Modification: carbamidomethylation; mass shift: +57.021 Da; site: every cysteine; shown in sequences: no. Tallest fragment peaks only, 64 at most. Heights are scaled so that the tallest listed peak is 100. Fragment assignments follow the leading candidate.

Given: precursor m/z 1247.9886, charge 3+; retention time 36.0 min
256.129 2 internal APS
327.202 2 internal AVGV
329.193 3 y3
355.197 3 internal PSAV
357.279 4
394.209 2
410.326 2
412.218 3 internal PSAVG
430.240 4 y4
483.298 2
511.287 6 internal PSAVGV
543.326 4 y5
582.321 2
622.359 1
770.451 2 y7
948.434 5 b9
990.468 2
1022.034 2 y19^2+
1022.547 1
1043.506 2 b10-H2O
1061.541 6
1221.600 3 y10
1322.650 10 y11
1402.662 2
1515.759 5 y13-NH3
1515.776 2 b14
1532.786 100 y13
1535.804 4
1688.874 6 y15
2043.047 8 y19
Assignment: LVESFDDAAILNNLLAPSAVGVPITCYQNIITGPR, probability 0.90
Error: -0.2 ppm; Bond coverage: 11 of 34; Residues whose order the peaks leave open: L1-A9, I10-L14, L15-A16, P17-V20, G21-V22, P23-I24, C26-Q28, N29-I30, G33-R35

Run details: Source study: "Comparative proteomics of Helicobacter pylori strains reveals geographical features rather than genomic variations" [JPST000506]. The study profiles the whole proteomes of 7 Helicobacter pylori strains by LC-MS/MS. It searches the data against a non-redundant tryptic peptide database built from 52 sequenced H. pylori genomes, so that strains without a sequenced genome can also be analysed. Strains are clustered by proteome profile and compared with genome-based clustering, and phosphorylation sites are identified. The digesting enzyme was trypsin.